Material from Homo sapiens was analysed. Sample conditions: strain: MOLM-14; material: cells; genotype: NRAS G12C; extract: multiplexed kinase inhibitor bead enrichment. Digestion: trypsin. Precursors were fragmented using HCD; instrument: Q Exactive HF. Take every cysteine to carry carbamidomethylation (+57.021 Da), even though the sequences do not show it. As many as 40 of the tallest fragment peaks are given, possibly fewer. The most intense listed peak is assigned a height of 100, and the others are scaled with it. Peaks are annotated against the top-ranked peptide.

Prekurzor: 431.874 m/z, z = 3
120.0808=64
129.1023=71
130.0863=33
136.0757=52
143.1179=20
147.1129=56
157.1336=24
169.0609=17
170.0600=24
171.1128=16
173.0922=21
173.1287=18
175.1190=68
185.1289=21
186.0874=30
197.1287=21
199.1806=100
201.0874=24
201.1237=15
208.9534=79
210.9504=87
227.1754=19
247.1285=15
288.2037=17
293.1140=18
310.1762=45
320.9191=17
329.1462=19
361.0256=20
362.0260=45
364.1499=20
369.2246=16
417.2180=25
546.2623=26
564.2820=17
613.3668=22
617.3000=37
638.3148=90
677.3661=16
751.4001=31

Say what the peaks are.
y1 = 175.1190, y3 = 417.2180, y4 = 546.2623, y5 = 617.3000, b2 = 201.0874, b3 = 364.1499, a2 = 173.0922, imm. Y = 136.0757

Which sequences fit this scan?
AEYEALAEQNR
Confidence: near certain, 99%
Other possibilities: nothing close

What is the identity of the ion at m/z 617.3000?
That peak, m/z 617.3000, is y5: the last 5 residues (AEQNR), charge 1+.